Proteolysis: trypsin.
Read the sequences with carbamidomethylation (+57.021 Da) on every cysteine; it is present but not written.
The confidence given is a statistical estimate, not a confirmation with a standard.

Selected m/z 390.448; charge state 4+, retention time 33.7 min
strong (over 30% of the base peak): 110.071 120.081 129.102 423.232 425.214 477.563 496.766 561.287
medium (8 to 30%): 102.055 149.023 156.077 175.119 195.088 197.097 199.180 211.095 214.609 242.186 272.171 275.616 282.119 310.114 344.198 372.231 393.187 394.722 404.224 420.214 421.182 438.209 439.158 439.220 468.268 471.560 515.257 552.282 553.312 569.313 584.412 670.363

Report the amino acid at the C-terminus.
Arginine, symbol R.

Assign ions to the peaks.
175.119: y1; 272.171: y2; 344.198: y6++; 394.722: y7++; 423.232: y8++; 496.766: y9++; 561.287: y10++; 420.214: y11+++; 439.220: y12+++; 477.563: y13+++; 438.209: b4; 468.268: y4-NH3; 569.313: y5-NH3; 670.363: y6-NH3; 552.282: y10-H2O++; 421.182: b4-NH3; 211.095: b4-NH3++; 275.616: b5-NH3++; 195.088: int GH; 310.114: int N(deam)GH; 439.158: int N(deam)GHE; 102.055: Imm-E; 110.071: Imm-H; 120.081: Imm-F

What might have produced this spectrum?
- KN(deam)GHEFGTTTGRPR 0.95

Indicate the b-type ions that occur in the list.
b4.

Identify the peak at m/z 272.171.
The peak at m/z 272.171 is y2: the last 2 residues (PR), charge 1+.